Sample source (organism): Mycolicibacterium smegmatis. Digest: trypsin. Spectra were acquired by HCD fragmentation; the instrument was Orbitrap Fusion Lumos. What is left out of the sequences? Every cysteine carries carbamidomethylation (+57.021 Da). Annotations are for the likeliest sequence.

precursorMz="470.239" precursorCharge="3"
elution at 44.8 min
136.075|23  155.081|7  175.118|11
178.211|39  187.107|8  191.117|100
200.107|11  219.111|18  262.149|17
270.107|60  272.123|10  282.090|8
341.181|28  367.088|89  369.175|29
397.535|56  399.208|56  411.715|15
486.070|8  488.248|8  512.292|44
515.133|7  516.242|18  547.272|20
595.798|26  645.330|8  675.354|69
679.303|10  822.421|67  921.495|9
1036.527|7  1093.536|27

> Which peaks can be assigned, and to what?
y1+ at 175.118, y2+ at 262.149, y3+ at 399.208, y3++ at 200.107, y4+ at 512.292, y5+ at 675.354, y6+ at 822.421, y6++ at 411.715, y7+ at 921.495, y9+ at 1093.536, y9++ at 547.272, y10++ at 595.798, y10+++ at 397.535, b2+ at 219.111, a2+ at 191.117, internal PG at 155.081, internal PGD at 270.107, internal GDV at 272.123, internal PGDV at 369.175, internal PGDVF at 516.242, internal PGDVFY at 679.303, immonium Y at 136.075

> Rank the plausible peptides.
1. AFPGDVFYLHSR (very high, 99%)